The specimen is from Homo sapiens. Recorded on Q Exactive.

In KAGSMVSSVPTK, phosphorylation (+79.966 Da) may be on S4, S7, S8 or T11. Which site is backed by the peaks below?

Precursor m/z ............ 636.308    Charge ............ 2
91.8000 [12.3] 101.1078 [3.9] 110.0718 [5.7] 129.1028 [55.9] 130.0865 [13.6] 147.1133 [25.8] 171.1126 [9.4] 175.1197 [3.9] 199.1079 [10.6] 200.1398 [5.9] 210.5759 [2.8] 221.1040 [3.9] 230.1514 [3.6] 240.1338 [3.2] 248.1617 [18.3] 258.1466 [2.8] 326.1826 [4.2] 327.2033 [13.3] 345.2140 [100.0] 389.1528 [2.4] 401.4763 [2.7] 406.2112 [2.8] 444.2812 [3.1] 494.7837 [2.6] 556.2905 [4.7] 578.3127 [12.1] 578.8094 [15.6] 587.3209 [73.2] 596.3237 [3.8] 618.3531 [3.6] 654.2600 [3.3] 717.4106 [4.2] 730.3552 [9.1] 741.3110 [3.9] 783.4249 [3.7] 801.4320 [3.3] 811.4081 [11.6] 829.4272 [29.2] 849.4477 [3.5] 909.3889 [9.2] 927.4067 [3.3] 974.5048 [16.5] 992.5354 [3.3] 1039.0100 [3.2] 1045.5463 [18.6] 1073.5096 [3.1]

S4, not S7, is consistent with y_6 at 618.3531, b_6 at 654.2600 and y_7 at 717.4106. Checked against y_6 at 618.3531, y_7 at 717.4106 and b_7 at 741.3110: S4 fits, no fit for S8. Looking at y_2 at 248.1617, y_3 at 345.2140 and y_7 at 717.4106, the match is with S4, not with T11. Modified at S4: KAGS[+79.9663]MVSSVPTK.

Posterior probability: 99%
Annotated peaks:
345.2140: y_3
587.3209: precursor-H3PO4 2+
129.1028: y_1-H2O
829.4272: b_9-H3PO4
147.1133: y_1
1045.5463: y_11-H3PO4
248.1617: y_2
974.5048: y_10-H3PO4
130.0865: y_1-NH3
327.2033: y_3-H2O
199.1079: int. PT
171.1126: int. PT-CO
909.3889: b_9-H2O
730.3552: b_8-H3PO4
200.1398: b_2
556.2905: b_6-H3PO4
326.1826: b_4-H3PO4
717.4106: y_7
741.3110: b_7
101.1078: a_1
230.1514: y_2-H2O
618.3531: y_6
927.4067: b_9
654.2600: b_6
240.1338: b_3-NH3
444.2812: y_4